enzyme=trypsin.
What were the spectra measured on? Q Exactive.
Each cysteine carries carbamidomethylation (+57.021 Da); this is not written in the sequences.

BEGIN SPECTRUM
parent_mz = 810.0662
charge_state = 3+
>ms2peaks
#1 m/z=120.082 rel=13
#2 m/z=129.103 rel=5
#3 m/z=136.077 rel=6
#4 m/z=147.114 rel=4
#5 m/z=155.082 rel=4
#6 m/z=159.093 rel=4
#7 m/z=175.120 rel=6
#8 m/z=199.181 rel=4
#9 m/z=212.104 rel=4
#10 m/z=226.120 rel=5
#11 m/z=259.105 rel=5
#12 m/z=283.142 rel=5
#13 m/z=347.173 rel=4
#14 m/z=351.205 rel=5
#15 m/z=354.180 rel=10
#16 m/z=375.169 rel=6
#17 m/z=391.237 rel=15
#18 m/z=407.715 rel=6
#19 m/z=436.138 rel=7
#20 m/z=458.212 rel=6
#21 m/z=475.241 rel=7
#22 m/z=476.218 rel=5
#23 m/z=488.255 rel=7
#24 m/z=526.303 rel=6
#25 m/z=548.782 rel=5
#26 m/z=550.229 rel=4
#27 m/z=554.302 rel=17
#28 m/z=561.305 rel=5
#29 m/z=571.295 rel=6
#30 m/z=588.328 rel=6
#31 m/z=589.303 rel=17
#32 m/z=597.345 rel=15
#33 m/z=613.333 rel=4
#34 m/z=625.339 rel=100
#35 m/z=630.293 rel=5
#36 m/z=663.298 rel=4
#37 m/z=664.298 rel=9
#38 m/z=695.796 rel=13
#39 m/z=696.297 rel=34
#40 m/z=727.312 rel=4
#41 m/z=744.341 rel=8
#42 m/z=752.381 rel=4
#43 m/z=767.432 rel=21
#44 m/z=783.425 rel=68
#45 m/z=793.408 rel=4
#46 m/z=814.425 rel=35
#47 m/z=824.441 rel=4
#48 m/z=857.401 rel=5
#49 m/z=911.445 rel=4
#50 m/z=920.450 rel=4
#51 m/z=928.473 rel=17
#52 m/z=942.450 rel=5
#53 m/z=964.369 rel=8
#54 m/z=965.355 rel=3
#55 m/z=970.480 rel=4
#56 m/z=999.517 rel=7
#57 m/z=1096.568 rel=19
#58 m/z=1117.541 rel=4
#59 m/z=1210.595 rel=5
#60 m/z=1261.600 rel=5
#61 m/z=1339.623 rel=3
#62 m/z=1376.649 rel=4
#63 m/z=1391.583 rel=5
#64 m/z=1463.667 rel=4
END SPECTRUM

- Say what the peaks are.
  814.43	b8+
1096.57	y9+
589.30	b6+
928.47	y7+
120.08	Imm-F
354.18	internal PQQ
744.34	internal PQQFEN
475.24	y3+
999.52	y8+
488.26	internal PGGYI
175.12	y1+
407.72	y6++
375.17	internal PGGY
588.33	y4+
136.08	Imm-Y
458.21	b5-H2O+
571.30	b6-H2O+
630.29	internal PQQFE
476.22	b5+
1210.60	y10+
548.78	y9++
942.45	b9+
561.31	a6+
283.14	internal NPA
920.45	y15++
212.10	internal PGG
911.45	y7-NH3+
1339.62	y11+

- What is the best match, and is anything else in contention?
  TPGGYIPQQFENPANPEIHYR, secure